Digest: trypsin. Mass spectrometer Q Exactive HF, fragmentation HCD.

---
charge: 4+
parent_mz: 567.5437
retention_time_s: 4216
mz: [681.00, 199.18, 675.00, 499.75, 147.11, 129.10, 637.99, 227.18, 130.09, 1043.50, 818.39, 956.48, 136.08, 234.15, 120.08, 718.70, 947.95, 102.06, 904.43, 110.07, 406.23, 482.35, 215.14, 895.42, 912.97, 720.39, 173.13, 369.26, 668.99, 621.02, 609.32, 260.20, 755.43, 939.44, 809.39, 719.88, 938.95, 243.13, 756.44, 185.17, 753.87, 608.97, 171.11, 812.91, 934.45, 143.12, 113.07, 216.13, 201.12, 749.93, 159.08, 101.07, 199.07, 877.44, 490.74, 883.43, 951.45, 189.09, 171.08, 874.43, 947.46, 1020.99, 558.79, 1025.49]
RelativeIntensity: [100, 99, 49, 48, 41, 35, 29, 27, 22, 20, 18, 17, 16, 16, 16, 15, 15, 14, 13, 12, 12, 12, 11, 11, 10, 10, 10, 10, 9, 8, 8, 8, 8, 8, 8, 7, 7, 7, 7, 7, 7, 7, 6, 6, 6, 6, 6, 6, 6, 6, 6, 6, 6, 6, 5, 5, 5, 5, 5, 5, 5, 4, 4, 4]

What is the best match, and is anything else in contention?
LIESAEELIRDGRYTDATSK, 0.99

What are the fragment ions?
102.06 [immonium E] | 129.10 [y1-H2O] | 130.09 [y1-NH3] | 136.08 [immonium Y] | 147.11 [y1] | 159.08 [int SA] | 171.08 [int TS-H2O] | 189.09 [int TS] | 199.18 [a2] | 215.14 [int IE-CO] | 216.13 [y2-H2O] | 227.18 [b2] | 234.15 [y2] | 243.13 [int IE] | 406.23 [y4] | 490.74 [y9-H2O 2+] | 499.75 [y9 2+] | 608.97 [y16 3+] | 637.99 [y17 3+] | 681.00 [y18 3+] | 718.70 [y19 3+] | 812.91 [y14 2+] | 877.44 [y15 2+] | 912.97 [y16 2+] | 947.46 [y17-H2O 2+] | 956.48 [y17 2+] | 1020.99 [y18 2+]

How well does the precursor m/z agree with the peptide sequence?
From the calculated m/z, 567.5433, an error of +0.7 ppm follows.

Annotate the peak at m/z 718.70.
The peak at m/z 718.70 is assigned to y19 3+, which represents the last 19 residues (IESAEELIRDGRYTDATSK), charge 3+.